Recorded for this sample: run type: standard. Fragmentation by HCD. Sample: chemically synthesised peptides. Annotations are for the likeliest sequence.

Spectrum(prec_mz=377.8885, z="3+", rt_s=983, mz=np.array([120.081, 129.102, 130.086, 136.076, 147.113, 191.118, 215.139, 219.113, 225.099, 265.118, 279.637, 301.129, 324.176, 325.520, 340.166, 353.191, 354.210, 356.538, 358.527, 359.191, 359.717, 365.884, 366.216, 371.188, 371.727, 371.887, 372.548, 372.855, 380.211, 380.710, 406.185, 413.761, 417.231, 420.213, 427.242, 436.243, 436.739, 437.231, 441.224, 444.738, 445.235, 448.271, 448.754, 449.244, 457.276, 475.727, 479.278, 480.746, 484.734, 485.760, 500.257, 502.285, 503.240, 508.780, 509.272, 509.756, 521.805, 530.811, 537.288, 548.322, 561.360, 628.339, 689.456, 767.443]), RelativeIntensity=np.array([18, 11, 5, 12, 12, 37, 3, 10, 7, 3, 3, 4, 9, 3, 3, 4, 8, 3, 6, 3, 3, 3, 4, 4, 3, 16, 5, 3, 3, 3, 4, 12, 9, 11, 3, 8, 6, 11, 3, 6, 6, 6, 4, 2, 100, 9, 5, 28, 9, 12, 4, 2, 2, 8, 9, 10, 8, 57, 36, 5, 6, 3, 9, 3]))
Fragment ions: {"147.11": "y1", "561.36": "y5", "689.46": "y6", "413.76": "y7 2+", "457.28": "y8 2+", "530.81": "y9 2+", "354.21": "y9 3+", "219.11": "b2", "436.74": "b8 2+", "129.10": "y1-H2O", "130.09": "y1-NH3", "448.27": "y8-H2O 2+", "521.81": "y9-H2O 2+", "371.19": "b7-H2O 2+", "191.12": "a2", "371.89": "parent-H2O 3+", "215.14": "internal-TL", "225.10": "internal-SH", "353.19": "internal-SHK", "120.08": "imm(F)"}
Call: AFSHKSTLIK
Posterior probability: 99%
Modified residues: none | Elemental formula: C52H86N14O14 | Calculated mass: 1130.6448 Da | Neutral mass: 1130.644 Da | Residues whose order the peaks leave open: S6-L8